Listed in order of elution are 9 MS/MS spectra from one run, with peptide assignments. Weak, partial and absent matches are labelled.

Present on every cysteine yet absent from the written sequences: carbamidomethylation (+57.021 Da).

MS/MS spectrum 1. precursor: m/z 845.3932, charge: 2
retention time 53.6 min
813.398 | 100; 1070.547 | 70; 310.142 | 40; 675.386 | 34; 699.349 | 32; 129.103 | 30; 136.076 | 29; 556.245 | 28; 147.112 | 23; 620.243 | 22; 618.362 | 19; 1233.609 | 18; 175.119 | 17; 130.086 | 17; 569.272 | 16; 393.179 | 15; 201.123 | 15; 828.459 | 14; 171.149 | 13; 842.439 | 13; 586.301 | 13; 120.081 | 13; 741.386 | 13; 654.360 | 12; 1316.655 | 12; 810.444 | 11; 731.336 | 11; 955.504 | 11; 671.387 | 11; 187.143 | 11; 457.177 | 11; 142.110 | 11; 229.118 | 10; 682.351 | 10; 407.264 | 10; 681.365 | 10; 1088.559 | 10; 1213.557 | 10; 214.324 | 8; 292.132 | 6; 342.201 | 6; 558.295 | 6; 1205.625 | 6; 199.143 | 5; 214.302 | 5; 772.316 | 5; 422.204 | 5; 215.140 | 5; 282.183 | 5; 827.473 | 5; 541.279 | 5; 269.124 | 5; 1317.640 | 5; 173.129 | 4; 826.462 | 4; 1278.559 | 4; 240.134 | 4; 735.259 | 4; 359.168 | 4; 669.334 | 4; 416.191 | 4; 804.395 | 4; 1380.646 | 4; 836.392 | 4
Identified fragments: 129.10 y1-H2O | 130.09 y1-NH3 | 136.08 Imm-Y | 147.11 y1 | 201.12 a2 | 229.12 b2 | 292.13 y2-H2O | 310.14 y2 | 342.20 b3 | 393.18 y3-CH4SO | 457.18 y3 | 556.25 y4-CH4SO | 620.24 y4 | 731.34 y12 2+ | 735.26 y5 | 741.39 b7 | 772.32 y6-CH4SO | 813.40 p-CH4SO 2+ | 836.39 p-H2O 2+ | 1070.55 b10 | 1233.61 b11 | 1380.65 b12
Best hit: LDLAGRDLTDYM(ox)M(diox)K
Confidence: 0.90

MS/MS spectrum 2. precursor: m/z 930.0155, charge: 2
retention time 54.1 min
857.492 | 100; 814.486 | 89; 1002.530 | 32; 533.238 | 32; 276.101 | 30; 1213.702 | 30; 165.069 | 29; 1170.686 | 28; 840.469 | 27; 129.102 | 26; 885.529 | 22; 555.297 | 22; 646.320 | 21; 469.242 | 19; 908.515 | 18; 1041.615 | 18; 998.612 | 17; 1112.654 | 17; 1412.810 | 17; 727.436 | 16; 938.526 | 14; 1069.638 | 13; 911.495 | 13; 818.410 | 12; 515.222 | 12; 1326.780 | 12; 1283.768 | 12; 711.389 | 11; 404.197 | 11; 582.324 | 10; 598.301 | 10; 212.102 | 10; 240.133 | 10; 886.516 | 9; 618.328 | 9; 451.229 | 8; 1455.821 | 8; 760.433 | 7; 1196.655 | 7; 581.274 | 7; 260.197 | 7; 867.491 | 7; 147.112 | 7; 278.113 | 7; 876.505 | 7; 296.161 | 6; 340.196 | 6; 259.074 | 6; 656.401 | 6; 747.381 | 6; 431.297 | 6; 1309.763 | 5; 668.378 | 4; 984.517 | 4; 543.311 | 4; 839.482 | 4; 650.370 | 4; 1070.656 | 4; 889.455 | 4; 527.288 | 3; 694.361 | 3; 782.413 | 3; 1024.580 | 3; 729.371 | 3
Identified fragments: 129.10 y1-H2O | 147.11 y1 | 212.10 b2-CH4SO | 259.07 b2-NH3 | 260.20 y2 | 276.10 b2 | 296.16 internal-PPT | 340.20 b3-CH4SO | 404.20 b3 | 431.30 y3 | 469.24 b4-CH4SO | 515.22 b4-H2O | 533.24 b4 | 582.32 b5-CH4SO | 598.30 internal-PPTMK(carb) | 618.33 a5 | 646.32 b5 | 711.39 internal-PPTMK(carb)I | 729.37 b6-H2O | 747.38 b6 | 760.43 y6 | 818.41 b7 | 839.48 y7-H2O | 840.47 y7-NH3 | 857.49 y7 | 867.49 b8-CH4SO | 911.50 y8-NH3 | 938.53 b9-CH4SO | 984.52 b9-H2O | 1002.53 b9 | 1024.58 y9-NH3 | 1041.62 y9 | 1112.65 y10 | 1213.70 y11 | 1309.76 y12-NH3 | 1326.78 y12 | 1455.82 y13
Best hit: M(ox)QKEITALAPPTMK(carb)IK
Confidence: 0.90

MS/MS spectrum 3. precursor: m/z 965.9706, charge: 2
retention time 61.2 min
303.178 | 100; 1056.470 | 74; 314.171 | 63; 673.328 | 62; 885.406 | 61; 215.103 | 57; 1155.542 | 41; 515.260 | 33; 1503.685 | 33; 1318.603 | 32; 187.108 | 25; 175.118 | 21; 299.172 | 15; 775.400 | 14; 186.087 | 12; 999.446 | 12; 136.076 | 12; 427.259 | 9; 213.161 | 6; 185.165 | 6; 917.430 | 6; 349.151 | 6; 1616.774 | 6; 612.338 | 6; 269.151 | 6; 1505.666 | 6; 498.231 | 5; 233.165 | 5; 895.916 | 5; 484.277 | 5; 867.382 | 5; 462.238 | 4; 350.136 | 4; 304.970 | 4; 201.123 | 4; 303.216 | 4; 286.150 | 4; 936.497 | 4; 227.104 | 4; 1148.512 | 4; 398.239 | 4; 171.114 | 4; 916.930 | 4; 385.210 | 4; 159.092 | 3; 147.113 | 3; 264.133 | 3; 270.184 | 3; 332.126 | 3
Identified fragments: 136.08 Imm-Y | 171.11 internal-LG | 175.12 y1 | 185.17 internal-VL-CO | 186.09 internal-GQ | 187.11 a2 | 213.16 internal-VL | 215.10 b2 | 270.18 internal-VLG | 286.15 y2-NH3 | 299.17 internal-LGQ | 303.18 y2 | 314.17 b3 | 349.15 internal-GQY | 398.24 internal-VLGQ | 427.26 b4 | 462.24 internal-LGQY | 484.28 b5 | 498.23 y4-NH3 | 515.26 y4 | 612.34 b6 | 673.33 y6 | 775.40 b7 | 885.41 y8 | 999.45 y9 | 1056.47 y10 | 1155.54 y11 | 1318.60 y12 | 1503.69 y14 | 1616.77 y15
Best hit: DVVLGQYVGNPDGTPDQR picked at isotope +1
Confidence: 0.99

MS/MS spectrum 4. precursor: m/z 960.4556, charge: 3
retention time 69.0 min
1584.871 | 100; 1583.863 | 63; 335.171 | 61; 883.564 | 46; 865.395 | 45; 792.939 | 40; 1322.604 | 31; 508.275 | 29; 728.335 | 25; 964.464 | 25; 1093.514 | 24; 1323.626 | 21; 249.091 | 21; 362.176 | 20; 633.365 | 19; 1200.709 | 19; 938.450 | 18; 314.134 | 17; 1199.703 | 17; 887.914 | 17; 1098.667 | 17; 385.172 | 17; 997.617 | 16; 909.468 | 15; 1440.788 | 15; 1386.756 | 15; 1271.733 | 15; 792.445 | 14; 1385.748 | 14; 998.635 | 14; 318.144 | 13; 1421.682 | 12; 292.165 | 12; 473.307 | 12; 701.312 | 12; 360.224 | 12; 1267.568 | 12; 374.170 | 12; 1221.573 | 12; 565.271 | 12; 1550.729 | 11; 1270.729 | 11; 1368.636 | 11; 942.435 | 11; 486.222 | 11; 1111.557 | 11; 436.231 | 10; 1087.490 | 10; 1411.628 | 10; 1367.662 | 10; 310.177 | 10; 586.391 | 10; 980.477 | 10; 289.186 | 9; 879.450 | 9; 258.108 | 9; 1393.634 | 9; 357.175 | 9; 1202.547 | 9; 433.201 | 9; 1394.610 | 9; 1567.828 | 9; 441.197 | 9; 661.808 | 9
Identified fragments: 249.09 b2 | 357.18 internal-QDL | 362.18 b3 | 433.20 y6 2+ | 436.23 y3 | 486.22 internal-DLQE | 565.27 y4 | 661.81 y10 2+ | 728.34 y5 | 865.40 y6 | 887.91 y14-NH3 2+ | 964.46 y7 | 1087.49 b9 | 1093.51 y8 | 1202.55 y19 2+ | 1221.57 y9 | 1322.60 y10 | 1421.68 y11 | 1550.73 y12
Best hit: TM(ox)LITHMQDLQEVTQEVHYENFR picked at isotope +1
Confidence: 0.99

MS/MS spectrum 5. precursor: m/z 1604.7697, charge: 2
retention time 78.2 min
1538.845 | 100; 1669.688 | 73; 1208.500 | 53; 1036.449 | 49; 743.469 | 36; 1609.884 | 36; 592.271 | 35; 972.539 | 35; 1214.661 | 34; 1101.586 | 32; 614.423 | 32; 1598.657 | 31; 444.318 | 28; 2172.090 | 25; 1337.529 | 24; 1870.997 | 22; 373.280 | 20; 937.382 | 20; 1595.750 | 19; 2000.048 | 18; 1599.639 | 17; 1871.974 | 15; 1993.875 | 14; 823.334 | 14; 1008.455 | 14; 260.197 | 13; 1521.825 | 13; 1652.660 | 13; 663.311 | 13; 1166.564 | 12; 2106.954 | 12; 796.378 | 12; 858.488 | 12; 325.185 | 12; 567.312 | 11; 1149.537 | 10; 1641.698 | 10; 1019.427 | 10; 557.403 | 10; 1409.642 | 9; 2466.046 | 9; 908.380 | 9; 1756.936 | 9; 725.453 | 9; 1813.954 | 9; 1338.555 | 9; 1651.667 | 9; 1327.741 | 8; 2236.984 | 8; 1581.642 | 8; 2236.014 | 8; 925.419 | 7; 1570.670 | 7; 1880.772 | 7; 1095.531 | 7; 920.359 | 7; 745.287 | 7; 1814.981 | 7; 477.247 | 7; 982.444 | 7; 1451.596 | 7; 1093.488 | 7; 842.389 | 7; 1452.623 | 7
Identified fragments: 260.20 y2 | 325.19 internal-PNI | 373.28 y3 | 444.32 y4 | 477.25 b4 | 557.40 y5 | 567.31 internal-PNILE | 592.27 b5 | 614.42 y6 | 663.31 b6 | 725.45 y7-H2O | 743.47 y7 | 823.33 b7 | 858.49 y8 | 920.36 b8-NH3 | 937.38 b8 | 972.54 y9 | 1008.46 a9 | 1019.43 b9-NH3 | 1036.45 b9 | 1093.49 b10 | 1101.59 y10 | 1208.50 b11 | 1214.66 y11 | 1327.74 y12 | 1337.53 b12 | 1409.64 b27-NH3 2+ | 1451.60 b14 | 1521.83 y14-NH3 | 1538.85 y14 | 1581.64 b15-NH3 | 1595.75 p-NH3 2+ | 1598.66 b15 | 1609.88 y15 | 1641.70 a16 | 1651.67 b16-H2O | 1652.66 b16-NH3 | 1669.69 b16 | 1756.94 y16 | 1813.95 y17 | 1871.00 y18 | 1880.77 b18 | 1993.88 b19 | 2000.05 y19 | 2106.95 b20 | 2172.09 y21 | 2236.01 b21
Best hit: KYGQDACNVGDEGGFAPNILENDEGLALLK picked at isotope +1
Confidence: 0.99

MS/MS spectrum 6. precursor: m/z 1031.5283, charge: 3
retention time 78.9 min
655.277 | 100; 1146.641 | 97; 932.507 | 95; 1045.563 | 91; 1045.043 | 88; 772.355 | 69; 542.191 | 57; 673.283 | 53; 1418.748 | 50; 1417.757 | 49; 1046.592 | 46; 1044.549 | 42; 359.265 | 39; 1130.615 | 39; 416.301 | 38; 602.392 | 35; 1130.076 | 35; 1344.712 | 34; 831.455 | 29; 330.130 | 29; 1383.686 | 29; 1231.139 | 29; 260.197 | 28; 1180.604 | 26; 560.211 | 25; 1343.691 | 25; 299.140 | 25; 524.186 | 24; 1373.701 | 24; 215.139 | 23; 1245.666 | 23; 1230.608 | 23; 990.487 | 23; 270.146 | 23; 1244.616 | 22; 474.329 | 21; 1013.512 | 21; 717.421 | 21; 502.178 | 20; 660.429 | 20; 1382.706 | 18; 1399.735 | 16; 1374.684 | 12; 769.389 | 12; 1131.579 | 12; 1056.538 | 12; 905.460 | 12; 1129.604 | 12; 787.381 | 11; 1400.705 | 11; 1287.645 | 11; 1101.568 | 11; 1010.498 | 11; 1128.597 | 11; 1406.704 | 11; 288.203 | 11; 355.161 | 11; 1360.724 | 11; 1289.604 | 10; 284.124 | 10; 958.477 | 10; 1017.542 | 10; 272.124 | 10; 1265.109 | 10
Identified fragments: 260.20 y2 | 270.15 b3-H2O | 272.12 internal-DVG | 284.12 internal-GPE | 330.13 internal-VDD | 474.33 y4 | 602.39 y6 | 717.42 y7 | 787.38 b15 2+ | 831.46 y8 | 932.51 y9 | 1044.55 y20-H2O 2+ | 1045.04 y20-NH3 2+ | 1129.60 y11-NH3 | 1130.08 b22 2+ | 1130.62 y11-NH3 13C | 1146.64 y11 | 1244.62 b12 | 1343.69 b13 | 1360.72 y13 | 1399.74 y14-H2O | 1400.71 y14-NH3 | 1406.70 b28-H2O 2+ | 1417.76 y14
Best hit: SSLGPEGLDKM(ox)LVDDVGDVTITNDGATILK picked at isotope +3
Confidence: 0.90

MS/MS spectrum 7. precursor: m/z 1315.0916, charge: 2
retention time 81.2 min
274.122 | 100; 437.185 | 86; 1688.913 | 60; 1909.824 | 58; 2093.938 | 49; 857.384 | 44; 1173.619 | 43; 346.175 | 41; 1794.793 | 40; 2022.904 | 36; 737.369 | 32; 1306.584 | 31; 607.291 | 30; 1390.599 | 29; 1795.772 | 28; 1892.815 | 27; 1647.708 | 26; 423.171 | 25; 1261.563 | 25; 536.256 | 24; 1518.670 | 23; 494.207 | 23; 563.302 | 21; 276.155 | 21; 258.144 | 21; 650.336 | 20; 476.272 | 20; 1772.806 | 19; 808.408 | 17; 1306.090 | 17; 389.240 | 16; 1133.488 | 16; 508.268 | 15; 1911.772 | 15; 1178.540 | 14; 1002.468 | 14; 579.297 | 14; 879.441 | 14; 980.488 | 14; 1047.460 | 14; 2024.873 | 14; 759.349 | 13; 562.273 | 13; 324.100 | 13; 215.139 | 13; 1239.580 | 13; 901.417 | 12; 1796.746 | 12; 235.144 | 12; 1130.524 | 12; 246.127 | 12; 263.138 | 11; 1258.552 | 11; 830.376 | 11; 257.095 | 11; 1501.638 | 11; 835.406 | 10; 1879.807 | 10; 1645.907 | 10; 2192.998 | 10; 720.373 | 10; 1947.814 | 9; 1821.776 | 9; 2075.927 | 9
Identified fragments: no assignments
Best hit: unknown

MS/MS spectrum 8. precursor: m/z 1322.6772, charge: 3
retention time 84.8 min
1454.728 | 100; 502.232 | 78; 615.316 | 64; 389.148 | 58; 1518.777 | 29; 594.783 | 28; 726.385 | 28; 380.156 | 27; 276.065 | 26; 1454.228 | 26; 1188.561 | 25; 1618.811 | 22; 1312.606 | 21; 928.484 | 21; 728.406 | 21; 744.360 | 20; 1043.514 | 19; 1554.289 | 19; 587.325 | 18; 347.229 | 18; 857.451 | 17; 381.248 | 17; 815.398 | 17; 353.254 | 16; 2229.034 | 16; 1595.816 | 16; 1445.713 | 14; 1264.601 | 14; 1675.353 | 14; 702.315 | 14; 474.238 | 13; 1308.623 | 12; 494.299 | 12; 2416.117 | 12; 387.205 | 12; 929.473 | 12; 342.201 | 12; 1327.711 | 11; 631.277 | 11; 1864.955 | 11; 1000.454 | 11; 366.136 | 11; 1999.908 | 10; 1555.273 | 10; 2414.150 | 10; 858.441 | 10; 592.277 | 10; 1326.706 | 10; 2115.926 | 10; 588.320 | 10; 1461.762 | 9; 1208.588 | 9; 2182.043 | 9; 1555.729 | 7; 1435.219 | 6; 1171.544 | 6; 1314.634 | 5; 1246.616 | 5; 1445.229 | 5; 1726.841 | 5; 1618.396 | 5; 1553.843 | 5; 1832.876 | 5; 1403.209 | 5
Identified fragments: 342.20 internal-DLI | 347.23 y3 | 381.25 internal-PLGI | 387.21 b3 | 389.15 internal-ICD | 474.24 a4 | 494.30 y4 | 502.23 b4 | 587.33 a5 | 615.32 b5 | 726.39 y6 | 728.41 b6 | 857.45 b7 | 928.48 b8 | 1000.45 y17 2+ | 1043.51 y9 | 1312.61 y12 | 1445.23 y26-H2O 2+ | 1445.71 y26-NH3 2+ | 1454.23 y26 2+ | 1454.73 y26 2+ 13C | 1726.84 b31-NH3 2+ | 1999.91 y17 | 2414.15 y21
Best hit: IICDLIEAKPLGIISVLDEECLRPGDTTDMTFLSK picked at isotope +3
Confidence: 0.90

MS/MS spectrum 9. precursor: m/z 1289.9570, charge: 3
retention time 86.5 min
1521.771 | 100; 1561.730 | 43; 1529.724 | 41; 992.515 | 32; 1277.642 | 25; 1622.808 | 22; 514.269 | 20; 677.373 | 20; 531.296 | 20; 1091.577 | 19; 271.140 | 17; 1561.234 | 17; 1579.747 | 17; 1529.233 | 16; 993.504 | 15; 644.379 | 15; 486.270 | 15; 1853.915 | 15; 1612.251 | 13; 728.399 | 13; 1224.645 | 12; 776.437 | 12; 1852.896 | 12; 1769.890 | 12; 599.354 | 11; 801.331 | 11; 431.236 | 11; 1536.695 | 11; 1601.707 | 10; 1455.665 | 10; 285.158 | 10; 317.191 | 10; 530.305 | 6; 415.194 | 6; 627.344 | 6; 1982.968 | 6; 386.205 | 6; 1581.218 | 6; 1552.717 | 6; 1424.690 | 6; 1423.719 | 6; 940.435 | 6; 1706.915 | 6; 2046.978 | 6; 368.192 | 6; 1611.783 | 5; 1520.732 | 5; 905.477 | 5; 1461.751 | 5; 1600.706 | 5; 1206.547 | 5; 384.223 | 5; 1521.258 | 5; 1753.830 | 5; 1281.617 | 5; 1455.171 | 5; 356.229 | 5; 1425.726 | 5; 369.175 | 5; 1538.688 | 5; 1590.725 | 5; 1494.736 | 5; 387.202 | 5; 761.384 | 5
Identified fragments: 271.14 internal-VGN | 285.16 internal-GNI | 317.19 y3 | 384.22 internal-VGNI | 386.21 internal-GNIT | 431.24 y4 | 514.27 b5-NH3 | 530.31 y5 | 531.30 b5 | 627.34 b6-NH3 | 644.38 b6 | 677.37 y6 | 728.40 b7-NH3 | 761.38 y14 2+ | 776.44 y7 | 905.48 y8 | 992.52 y9 | 1091.58 y10 | 1277.64 y12 | 1281.62 y22-NH3 2+ | 1424.69 y13 | 1455.67 y25 2+ | 1521.77 y14 | 1529.72 b14-NH3 | 1552.72 y27-H2O 2+ | 1561.73 y27 2+ | 1612.25 y28 2+ | 1622.81 y15 | 1769.89 y16
Best hit: LFVGNITPDTTEEQ(deam)FKEM(ox)FTPFGEVSEVFVNAAR picked at isotope +1
Confidence: 0.60
Other candidates: LFVGNITPDTTEEQFKEM(ox)FTPFGEVSEVFVNAAR picked at isotope +2, 0.30
Deamidation and a 13C precursor both add about 1 Da.

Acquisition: The sample was prepared from Dreissena polymorpha. For digestion, trypsin was used. Instrument = Q Exactive.